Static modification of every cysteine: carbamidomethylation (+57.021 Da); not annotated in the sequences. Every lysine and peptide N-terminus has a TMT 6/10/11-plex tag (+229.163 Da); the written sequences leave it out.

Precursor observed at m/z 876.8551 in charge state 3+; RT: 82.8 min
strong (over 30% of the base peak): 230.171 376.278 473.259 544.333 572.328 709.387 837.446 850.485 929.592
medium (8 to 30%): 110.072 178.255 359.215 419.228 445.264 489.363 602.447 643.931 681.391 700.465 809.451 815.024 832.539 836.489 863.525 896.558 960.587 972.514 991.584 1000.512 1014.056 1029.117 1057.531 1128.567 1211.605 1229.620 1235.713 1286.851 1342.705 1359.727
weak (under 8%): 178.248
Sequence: ENVHQYGATLKPTELIK
Chance of being right: 99%
Runners-up: none in contention
Precursor mass error: +6.8 ppm
Source protein: Metal-dependent carboxypeptidase (Dhaf_2889, B8FXJ3)
Organism: Desulfitobacterium hafniense
Peak assignments:
mz,ion
110.072,imm. H
230.171,cleaved tag
359.215,b1
376.278,y1
419.228,b5^2+
445.264,a2
473.259,b2
489.363,y2
544.333,a3
572.328,b3
602.447,y3
643.931,y7^2+
681.391,a4
700.465,y8^2+
709.387,b4
809.451,a5
815.024,y11^2+
832.539,y5
837.446,b5
850.485,b11^2+
896.558,y12^2+
929.592,y6
960.587,y13^2+
972.514,a6
1000.512,b6
1014.056,b14^2+
1029.117,y14^2+
1057.531,b7
1128.567,b8
1211.605,b9-H2O
1229.620,b9
1286.851,y7
1342.705,b10

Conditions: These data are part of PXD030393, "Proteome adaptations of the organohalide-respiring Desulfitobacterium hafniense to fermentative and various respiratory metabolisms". Sample origin: Desulfitobacterium hafniense DCB-2. Proteins were proteolysed with trypsin. The mass spectrometer used was Orbitrap Fusion Lumos, with HCD as the fragmentation method.